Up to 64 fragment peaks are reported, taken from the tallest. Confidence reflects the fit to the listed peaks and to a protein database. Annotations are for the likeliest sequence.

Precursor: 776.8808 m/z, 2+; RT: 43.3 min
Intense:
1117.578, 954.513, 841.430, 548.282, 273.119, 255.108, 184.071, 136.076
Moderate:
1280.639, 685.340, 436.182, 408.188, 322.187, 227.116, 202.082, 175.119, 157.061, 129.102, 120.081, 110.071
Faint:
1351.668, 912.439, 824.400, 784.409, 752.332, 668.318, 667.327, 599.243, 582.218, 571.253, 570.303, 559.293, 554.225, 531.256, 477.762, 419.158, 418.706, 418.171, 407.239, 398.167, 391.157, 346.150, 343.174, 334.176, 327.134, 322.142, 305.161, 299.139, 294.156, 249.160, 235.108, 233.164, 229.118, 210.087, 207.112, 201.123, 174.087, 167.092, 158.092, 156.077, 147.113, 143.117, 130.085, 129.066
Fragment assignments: 175.12 (y1 +R); 322.19 (y2 +F); 548.28 (y4 +PE); 685.34 (y5 +H); 784.41 (y6 +V); 841.43 (y7 +G); 954.51 (y8 +L); 477.76 (y8++); 1117.58 (y9 +Y); 559.29 (y9++); 1280.64 (y10 +Y); 1351.67 (y11 +A); 202.08 (b2 +[+57.0215]-GS); 273.12 (b3 +A); 436.18 (b4 +Y); 599.24 (b5 +Y); 158.09 (y1-NH3); 305.16 (y2-NH3); 531.26 (y4-NH3); 667.33 (y5-H2O); 668.32 (y5-NH3); 824.40 (y7-NH3); 184.07 (b2-H2O); 255.11 (b3-H2O); 418.17 (b4-H2O); 174.09 (a2); 408.19 (a4); 571.25 (a5); 207.11 (int(AY-CO)); 235.11 (int(AY)); 294.16 (int(GVH)); 299.14 (int(YY-CO)); 322.14 (int(SAY)); 327.13 (int(YY)); 334.18 (int(YLG)); 398.17 (int(AYY)); 407.24 (int(LGVH)); 110.07 (imm H); 120.08 (imm F); 136.08 (imm Y)
Sequence: [+57.0215]-GSAYYLGVHPEFR
P(correct): 70%
Not ruled out: anything else, 30%
Precursor neutral mass: 1551.747 Da

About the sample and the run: The biological source of the sample is Escherichia coli. enzyme=trypsin. The spectra come from Q Exactive, and fragmentation was by HCD.